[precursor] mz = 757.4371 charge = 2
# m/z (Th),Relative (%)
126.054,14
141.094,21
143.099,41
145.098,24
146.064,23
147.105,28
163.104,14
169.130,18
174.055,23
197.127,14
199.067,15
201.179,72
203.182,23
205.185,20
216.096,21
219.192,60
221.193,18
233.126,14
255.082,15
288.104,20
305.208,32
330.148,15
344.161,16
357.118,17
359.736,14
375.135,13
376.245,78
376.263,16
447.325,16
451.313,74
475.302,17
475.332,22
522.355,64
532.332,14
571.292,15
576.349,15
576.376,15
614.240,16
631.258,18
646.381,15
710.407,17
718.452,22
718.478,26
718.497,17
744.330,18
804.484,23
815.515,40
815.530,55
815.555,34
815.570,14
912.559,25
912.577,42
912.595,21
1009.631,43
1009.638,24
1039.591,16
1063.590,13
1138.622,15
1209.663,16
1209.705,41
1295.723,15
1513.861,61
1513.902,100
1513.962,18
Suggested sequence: (itraq8)-AVTLDGMAK(itraq8) - 99%
Formula: C52[13C]14H116N16[15N]2O19S
Calculated mass: 1512.8795 Da
Error: -13.1 ppm
Share of listed intensity explained: 19%
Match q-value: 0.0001
Fragment assignments:
- 376.245: b1
- 447.325: a2
- 451.313: y1
- 522.355: y2
- 576.376: b3
- 710.407: y4
- 804.484: b5
- 1039.591: y7
- 1063.590: b8
- 1138.622: y8

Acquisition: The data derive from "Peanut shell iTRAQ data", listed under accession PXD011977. The sample comes from Arachis hypogaea. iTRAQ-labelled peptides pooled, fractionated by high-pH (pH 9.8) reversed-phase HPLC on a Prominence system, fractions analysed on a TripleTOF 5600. Sample conditions: run type: fraction series; material: shell; extract: high-pH reversed-phase peptide fraction; itraq channels: mixed treatment conditions. The peptides come from proteins digested with trypsin. Measurements were performed with TripleTOF 5600 as the instrument.